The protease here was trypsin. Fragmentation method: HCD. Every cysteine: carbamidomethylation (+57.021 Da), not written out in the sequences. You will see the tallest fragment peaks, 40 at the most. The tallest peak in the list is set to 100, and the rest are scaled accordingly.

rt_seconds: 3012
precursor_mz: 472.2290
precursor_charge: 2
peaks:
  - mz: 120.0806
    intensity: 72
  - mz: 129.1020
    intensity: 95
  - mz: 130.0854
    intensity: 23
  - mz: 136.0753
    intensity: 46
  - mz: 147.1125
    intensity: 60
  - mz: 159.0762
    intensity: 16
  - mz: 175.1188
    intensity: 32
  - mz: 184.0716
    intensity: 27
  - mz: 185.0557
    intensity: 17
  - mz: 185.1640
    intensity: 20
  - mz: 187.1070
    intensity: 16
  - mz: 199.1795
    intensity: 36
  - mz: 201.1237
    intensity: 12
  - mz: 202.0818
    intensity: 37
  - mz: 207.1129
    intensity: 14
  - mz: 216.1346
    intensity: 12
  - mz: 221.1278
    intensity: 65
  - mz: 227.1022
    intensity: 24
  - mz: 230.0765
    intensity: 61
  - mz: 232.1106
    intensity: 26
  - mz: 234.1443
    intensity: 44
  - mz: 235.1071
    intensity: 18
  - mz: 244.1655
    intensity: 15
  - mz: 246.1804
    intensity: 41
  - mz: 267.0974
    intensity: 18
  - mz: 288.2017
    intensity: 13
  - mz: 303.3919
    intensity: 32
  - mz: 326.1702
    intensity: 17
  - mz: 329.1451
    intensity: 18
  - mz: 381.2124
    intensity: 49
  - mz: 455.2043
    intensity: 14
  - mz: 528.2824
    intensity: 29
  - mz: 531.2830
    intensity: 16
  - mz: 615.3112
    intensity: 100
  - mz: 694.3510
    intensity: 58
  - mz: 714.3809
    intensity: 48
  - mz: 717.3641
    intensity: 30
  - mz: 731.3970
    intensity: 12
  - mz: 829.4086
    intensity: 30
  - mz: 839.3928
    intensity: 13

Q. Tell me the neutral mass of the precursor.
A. Take the m/z, subtract 1.00728, multiply what remains by 2, and you get 942.443 Da.

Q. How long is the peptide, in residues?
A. Its length is 8 residues.

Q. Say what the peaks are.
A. 147.1125 -> y_1 +K; 234.1443 -> y_2 +S; 381.2124 -> y_3 +F; 528.2824 -> y_4 +F; 615.3112 -> y_5 +S; 714.3809 -> y_6 +V; 829.4086 -> y_7 +D; 230.0765 -> b_2 +ND; 329.1451 -> b_3 +V; 129.1020 -> y_1-H2O; 130.0854 -> y_1-NH3; 216.1346 -> y_2-H2O; 202.0818 -> a_2; 187.1070 -> VS internal; 207.1129 -> SF-CO internal; 235.1071 -> SF internal; 120.0806 -> imm(F)

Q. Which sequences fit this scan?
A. NDVSFFSK, 99%

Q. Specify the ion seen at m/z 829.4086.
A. The ion observed at m/z 829.4086 is y_7. It represents the last 7 residues (DVSFFSK), charge 1+.